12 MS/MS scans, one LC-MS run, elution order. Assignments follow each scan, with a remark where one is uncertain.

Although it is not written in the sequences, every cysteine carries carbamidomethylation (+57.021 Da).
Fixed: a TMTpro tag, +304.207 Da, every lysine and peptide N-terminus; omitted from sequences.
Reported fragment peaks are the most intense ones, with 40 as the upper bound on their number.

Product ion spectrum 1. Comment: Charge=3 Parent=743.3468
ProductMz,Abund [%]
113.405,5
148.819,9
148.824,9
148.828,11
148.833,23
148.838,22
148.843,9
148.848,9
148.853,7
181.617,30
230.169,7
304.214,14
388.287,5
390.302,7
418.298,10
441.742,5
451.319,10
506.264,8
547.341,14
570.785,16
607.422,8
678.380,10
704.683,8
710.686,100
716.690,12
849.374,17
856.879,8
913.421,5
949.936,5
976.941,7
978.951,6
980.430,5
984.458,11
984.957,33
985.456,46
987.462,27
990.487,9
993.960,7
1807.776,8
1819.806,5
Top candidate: LEMQS(ph)DEECDRK
Conf.: 99%
Next best: -
Chemical formula: C75[13C]14H149N20[15N]4O35PS2; Protein: Zinc finger protein Helios (IKZF2, Q9UKS7); Order taken from the database: Q4-D6, C9-D10
Peaks accounted for:
mz,ion
710.686,p-H3PO4+++
570.785,y6++
304.214,y2++
547.341,b2+
678.380,b3+
418.298,b1+
451.319,y1+
990.487,b6-H3PO4+
856.879,y11-H3PO4++
506.264,y5++
607.422,y2+
390.302,a1+
441.742,y4++

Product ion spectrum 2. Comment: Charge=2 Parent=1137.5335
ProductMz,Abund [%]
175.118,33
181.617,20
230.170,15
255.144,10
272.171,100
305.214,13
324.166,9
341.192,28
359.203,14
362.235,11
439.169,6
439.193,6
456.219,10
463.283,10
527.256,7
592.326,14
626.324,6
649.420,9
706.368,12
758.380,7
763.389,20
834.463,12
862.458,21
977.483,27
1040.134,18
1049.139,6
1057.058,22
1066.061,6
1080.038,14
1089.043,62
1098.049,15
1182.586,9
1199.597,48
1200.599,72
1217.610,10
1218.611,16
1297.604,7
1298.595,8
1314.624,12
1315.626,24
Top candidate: GTENGVN(deam)GT(ph)LTSNVADSPR
Conf.: 90%
Next best: -
Chemical formula: C83[13C]7H150N25[15N]2O39P; Protein: Translocating chain-associated membrane protein 1 (TRAM1, Q15629); Order taken from the database: G8-S12, N13-D16
Peaks accounted for:
mz,ion
272.171,y2+
1199.597,y12-H3PO4+
175.118,y1+
341.192,y3-H2O+
977.483,b7+
862.458,b6+
763.389,b5+
359.203,y3+
592.326,b3+
305.214,cleaved tag
834.463,a6+
706.368,b4+
1314.624,y13-H3PO4+
362.235,b1+
463.283,b2+
456.219,y4-H2O+
255.144,y2-NH3+
527.256,y5-H2O+
758.380,y7+
626.324,y6-H2O+

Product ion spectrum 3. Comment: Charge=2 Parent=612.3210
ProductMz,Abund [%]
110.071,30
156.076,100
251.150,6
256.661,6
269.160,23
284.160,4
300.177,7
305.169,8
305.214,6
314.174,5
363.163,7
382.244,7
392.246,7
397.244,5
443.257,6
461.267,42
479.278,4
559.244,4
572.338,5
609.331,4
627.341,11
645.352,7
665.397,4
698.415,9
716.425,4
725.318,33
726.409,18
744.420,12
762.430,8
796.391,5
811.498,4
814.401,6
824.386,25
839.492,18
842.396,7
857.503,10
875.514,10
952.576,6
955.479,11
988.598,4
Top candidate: SS(ph)PSVLIH
Conf.: 99%
Next best: -
Chemical formula: C45[13C]7H88N11[15N]2O18P; Protein: Ankycorbin (RAI14, Q9P0K7); Cleavage: one end was not made by the enzyme; Order taken from the database: P3-V5
Peaks accounted for:
mz,ion
156.076,y1+
461.267,b2-H3PO4+
725.318,b4-H2O+
110.071,Imm-H
824.386,b5-H2O+
269.160,y2+
744.420,b5-H3PO4+
955.479,b6+
857.503,b6-H3PO4+
382.244,y3+
645.352,b4-H3PO4+
842.396,b5+
392.246,b1+
305.214,cleaved tag
251.150,y2-H2O+
814.401,a5+
397.244,internal PSVL
559.244,b2+
665.397,y6+
284.160,internal PSV

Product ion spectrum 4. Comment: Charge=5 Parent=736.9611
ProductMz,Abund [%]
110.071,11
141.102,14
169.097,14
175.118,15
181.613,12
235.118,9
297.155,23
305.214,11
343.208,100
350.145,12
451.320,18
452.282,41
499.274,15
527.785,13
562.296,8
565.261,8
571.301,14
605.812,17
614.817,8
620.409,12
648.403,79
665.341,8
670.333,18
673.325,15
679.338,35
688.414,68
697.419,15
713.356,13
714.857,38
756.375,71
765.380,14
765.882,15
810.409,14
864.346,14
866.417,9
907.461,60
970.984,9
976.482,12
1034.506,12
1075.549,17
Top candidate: FPVPHN(deam)GSSEATLPAQMS(ph)TLHVSPPPSADPAR
Conf.: 90%
Next best: -
Chemical formula: C152[13C]7H248N41[15N]2O53PS; Protein: PDZ and LIM domain protein 4 (PDLIM4, P50479); Order taken from the database: P2-V3, P4-N6, L13-S23, P26-D29, P30-A31
Peaks accounted for:
mz,ion
343.208,y3+
648.403,b3+
756.375,b12-H2O++
907.461,y9+
452.282,b1+
714.857,b11++
679.338,b10++
297.155,internal PAQ
670.333,b10-H2O++
605.812,b9-H2O++
1075.549,y11-H2O+
765.882,b12++ iso1
175.118,y1+
499.274,b6++
810.409,y8+
571.301,b8++
765.380,b12++
169.097,internal PA
141.102,internal PA-CO
713.356,y7+
527.785,b7++
976.482,y10-H2O+
620.409,a3+
350.145,internal PHN(deam)
110.071,Imm-H
305.214,cleaved tag
970.984,y19-H3PO4++
235.118,internal PH
565.261,internal PPPSAD
562.296,b8-H2O++
614.817,b9++

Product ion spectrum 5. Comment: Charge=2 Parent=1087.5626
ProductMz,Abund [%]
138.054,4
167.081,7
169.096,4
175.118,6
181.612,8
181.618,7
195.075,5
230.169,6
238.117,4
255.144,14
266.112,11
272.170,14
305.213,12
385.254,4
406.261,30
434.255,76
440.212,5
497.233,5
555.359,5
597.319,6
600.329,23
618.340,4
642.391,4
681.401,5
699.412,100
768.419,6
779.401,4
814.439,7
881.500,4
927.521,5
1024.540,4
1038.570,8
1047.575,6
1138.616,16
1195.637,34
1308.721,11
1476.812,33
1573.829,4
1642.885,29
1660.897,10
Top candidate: EPS(ph)PALGPNLDGSGLLPR
Conf.: 99%
Next best: -
Chemical formula: C86[13C]7H154N23[15N]2O32P; Protein: E3 ubiquitin-protein ligase TRIM56 (TRIM56, Q9BRZ2); Order taken from the database: P2-S3, P4-A5, P8-N9, G14-L15
Peaks accounted for:
mz,ion
699.412,y7+
434.255,b1+
1195.637,y12+
1476.812,y15+
406.261,a1+
1642.885,y17-H3PO4+
600.329,b3-H3PO4+
1138.616,y11+
255.144,y2-NH3+
272.170,y2+
305.213,cleaved tag
1308.721,y13+
1038.570,p-H3PO4++
814.439,y8+
768.419,b5-H3PO4+
175.118,y1+
681.401,y7-H2O+
927.521,y9+
555.359,y5+
440.212,internal PNLD
497.233,internal PNLDG
169.096,internal PA
1024.540,y10-NH3+
881.500,b6-H3PO4+
642.391,y6+
385.254,y3+

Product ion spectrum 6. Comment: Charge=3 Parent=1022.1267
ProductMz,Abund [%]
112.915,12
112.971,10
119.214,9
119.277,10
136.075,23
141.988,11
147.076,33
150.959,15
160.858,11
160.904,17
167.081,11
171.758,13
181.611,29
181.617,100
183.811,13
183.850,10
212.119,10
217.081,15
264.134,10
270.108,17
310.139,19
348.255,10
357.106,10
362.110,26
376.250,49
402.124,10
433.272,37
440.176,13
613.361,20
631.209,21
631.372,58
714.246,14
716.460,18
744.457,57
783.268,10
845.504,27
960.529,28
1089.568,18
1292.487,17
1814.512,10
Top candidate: AGPTLTDENGDDLGLPPS(ph)PGDTSYYQ
Conf.: 70%
Next best: AGPTLTDENGDDLGLPPSPGDTS(ph)YYQ, 10%; AGPTLTDENGDDLGLPPSPGDT(ph)SYYQ, 5%
These differ only in where the modification sits.
Protein: Something about silencing protein 10 (UTP3, Q9NQZ2)
Peaks accounted for (first sequence):
mz,ion
631.372,b4+
744.457,b5+
376.250,b1+
433.272,b2+
147.076,y1+
960.529,b7+
845.504,b6+
362.110,internal PPS(ph)
136.075,Imm-Y
631.209,internal PPS(ph)PGD
613.361,b4-H2O+
310.139,y2+
716.460,a5+
1089.568,b8+
270.108,internal PGD
217.081,internal TD
348.255,a1+
402.124,internal NGDD

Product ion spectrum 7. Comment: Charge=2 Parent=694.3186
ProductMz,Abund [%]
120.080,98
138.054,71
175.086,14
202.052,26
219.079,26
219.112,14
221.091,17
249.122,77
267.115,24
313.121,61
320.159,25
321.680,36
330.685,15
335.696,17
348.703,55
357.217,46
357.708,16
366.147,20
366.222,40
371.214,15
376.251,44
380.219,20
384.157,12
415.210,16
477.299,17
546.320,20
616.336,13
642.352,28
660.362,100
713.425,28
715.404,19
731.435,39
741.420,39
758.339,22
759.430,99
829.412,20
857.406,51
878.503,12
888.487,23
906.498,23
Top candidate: ATS(ph)NVFAM(ox)F
Conf.: 98%
Next best: -
Chemical formula: C53[13C]7H92N11[15N]2O20PS; Cleavage: one end was not made by the enzyme; Order taken from the database: S3-N4, M8-F9
Peaks accounted for:
mz,ion
660.362,b4-H3PO4+
759.430,b5-H3PO4+
120.080,Imm-F
249.122,y2-CH4SO+
313.121,y2+
857.406,b5+
376.251,b1+
219.079,internal AM(ox)
320.159,y3-CH4SO+
906.498,b6-H3PO4+
758.339,b4+
366.147,y3-H2O+
829.412,a5+
546.320,b3-H3PO4+
477.299,b2+
219.112,internal FA
384.157,y3+

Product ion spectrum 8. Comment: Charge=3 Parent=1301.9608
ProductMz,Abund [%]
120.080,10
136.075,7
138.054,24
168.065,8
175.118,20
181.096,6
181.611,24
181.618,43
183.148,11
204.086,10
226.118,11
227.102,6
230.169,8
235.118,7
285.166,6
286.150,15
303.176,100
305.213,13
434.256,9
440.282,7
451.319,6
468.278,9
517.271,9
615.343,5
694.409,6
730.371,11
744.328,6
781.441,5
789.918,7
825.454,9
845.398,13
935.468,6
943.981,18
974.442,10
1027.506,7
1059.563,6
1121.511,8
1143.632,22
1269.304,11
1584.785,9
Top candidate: YFDDEFTAQSITIT(ph)PPDRYDSLGLLELDQR isolated at M+1
Conf.: 45%
Next best: YFDDEFTAQS(ph)ITITPPDRYDSLGLLELDQR isolated at M+1, 20%; YFDDEFT(ph)AQSITITPPDRYDSLGLLELDQR isolated at M+1, 15%; YFDDEFTAQSIT(ph)ITPPDRYDSLGLLELDQR isolated at M+1, 10%
These differ only in where the modification sits.
Protein: RAC-beta serine/threonine-protein kinase (AKT2, P31751)
Peaks accounted for (first sequence):
mz,ion
303.176,y2+
1143.632,y10+
175.118,y1+
943.981,y16++
286.150,y2-NH3+
845.398,b4+
305.213,cleaved tag
730.371,b3+
974.442,b5+
120.080,Imm-F
468.278,b1+
1121.511,b6+
440.282,a1+
136.075,Imm-Y
285.166,y2-H2O+
935.468,y16-NH3++
744.328,internal PPDRYD
615.343,b2+

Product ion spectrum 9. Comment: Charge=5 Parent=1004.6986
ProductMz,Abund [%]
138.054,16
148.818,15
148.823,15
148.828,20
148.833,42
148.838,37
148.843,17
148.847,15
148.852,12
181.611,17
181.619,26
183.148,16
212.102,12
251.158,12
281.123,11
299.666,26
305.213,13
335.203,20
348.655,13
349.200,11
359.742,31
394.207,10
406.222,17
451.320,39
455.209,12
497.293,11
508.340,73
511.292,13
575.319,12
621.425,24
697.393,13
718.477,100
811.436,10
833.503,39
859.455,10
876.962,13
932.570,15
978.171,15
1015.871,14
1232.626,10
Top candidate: S(ph)HSVGGPLQNIDFTQRPFHGISTVS(ph)LPNS(ph)LQEVVDPLGK
Conf.: 15%
Next best: S(ph)HSVGGPLQNIDFTQRPFHGIS(ph)TVSLPNS(ph)LQEVVDPLGK, 15%; S(ph)HSVGGPLQNIDFTQRPFHGIS(ph)TVS(ph)LPNSLQEVVDPLGK, 15%; S(ph)HSVGGPLQNIDFT(ph)QRPFHGISTVSLPNS(ph)LQEVVDPLGK, 5%
These differ only in where the modification sits.
Peaks accounted for (first sequence):
mz,ion
718.477,y4+
508.340,y2+
833.503,y5+
451.320,y1+
359.742,y4++
299.666,b3-H3PO4++
621.425,y3+
406.222,b6-H3PO4++
932.570,y6+
305.213,cleaved tag
348.655,b3++
697.393,b4-H3PO4+
511.292,b2-H3PO4+
212.102,internal PN
575.319,b9-H3PO4++
455.209,b6++
349.200,b4-H3PO4++
811.436,b6-H3PO4+

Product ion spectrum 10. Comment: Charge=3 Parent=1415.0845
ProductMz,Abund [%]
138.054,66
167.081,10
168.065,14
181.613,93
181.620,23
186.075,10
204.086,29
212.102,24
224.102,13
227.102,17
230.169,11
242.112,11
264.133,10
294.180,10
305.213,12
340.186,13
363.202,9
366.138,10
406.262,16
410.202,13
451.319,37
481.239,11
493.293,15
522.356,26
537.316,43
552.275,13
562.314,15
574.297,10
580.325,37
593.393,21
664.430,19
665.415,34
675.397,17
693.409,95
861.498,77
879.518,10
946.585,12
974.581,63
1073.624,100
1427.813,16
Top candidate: TSSLPAIPNPFPELCGPGS(ph)PPVLTPGSLPPSQAAAK isolated at M+2
Conf.: 50%
Next best: TSSLPAIPNPFPELCGPGSPPVLT(ph)PGSLPPSQAAAK isolated at M+2, 35%
These differ only in where the modification sits.
Protein: Growth factor receptor-bound protein 10 (GRB10, Q13322)
Peaks accounted for (first sequence):
mz,ion
1073.624,y8+
693.409,b4+
861.498,b6+
974.581,b7+
537.316,y8++
580.325,b3+
451.319,y1+
665.415,a4+
522.356,y2+
212.102,internal PN
593.393,y3+
664.430,y4+
227.102,internal PE
675.397,b4-H2O+
1427.813,y12+
406.262,b1+
493.293,b2+
562.314,b3-H2O+
340.186,internal PEL
552.275,internal PPSQAA
410.202,internal PPSQ
224.102,internal PGS-H2O
946.585,a7+
305.213,cleaved tag
481.239,internal PPSQA
242.112,internal PGS
879.518,y6+
294.180,internal PPV

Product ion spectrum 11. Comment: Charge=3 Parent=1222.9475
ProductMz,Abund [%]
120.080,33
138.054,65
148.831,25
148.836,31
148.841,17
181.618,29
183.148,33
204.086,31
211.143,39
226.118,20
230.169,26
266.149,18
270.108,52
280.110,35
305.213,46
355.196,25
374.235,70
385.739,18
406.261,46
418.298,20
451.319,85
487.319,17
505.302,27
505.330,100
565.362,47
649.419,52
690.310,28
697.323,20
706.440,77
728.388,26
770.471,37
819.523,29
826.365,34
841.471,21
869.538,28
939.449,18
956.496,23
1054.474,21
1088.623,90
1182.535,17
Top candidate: S(ph)PQELDQGTGAALCFFNPLFPGDLGPTK isolated at M+1
Conf.: 90%
Next best: -
Chemical formula: C150[13C]14H252N35[15N]4O51PS; Protein: Ras and Rab interactor 1 (RIN1, Q13671); Order taken from the database: S1-Q3, G8-F20, P21-D23, P26-T27
Peaks accounted for:
mz,ion
1088.623,y8+
451.319,y1+
706.440,y4+
270.108,internal PGD
649.419,y3+
305.213,cleaved tag
826.365,b4+
120.080,Imm-F
819.523,y5+
728.388,b4-H3PO4+
956.496,b6-H3PO4+
1054.474,b6+
841.471,b5-H3PO4+
697.323,b3+
939.449,b5+
1182.535,b7+

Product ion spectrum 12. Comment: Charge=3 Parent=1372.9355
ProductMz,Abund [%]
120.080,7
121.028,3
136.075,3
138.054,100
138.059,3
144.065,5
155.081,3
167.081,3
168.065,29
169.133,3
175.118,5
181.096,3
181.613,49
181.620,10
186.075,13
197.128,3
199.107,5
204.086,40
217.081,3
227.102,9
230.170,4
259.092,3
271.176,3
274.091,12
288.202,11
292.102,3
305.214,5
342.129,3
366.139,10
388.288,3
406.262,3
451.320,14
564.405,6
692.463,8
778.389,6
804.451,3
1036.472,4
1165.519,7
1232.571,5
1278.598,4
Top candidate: TQEDEEEISTS(ph)PGVSEFVSDAFDACNLNQEDLR isolated at M+1
Conf.: 40%
Next best: TQEDEEEIS(ph)TSPGVSEFVSDAFDACNLNQEDLR isolated at M+1, 15%; TQEDEEEISTSPGVSEFVS(ph)DAFDACNLNQEDLR isolated at M+1, 15%; TQEDEEEISTSPGVS(ph)EFVSDAFDACNLNQEDLR isolated at M+1, 10%
These differ only in where the modification sits.
Peaks accounted for (first sequence):
mz,ion
288.202,y2+
120.080,Imm-F
1165.519,b7+
778.389,b4+
175.118,y1+
1232.571,y10+
305.214,cleaved tag
1036.472,b6+
1278.598,b8+
406.262,b1+
271.176,y2-NH3+

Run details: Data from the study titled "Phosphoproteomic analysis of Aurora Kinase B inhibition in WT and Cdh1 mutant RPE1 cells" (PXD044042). The specimen is from Homo sapiens. Conditions of this sample: strain: RPE1; material: cells; tmt mix: wild type and Cdh1 mutant, barasertib and untreated. Enzyme used for proteolysis: trypsin. The instrument in this experiment was Orbitrap Eclipse; ions were fragmented by HCD.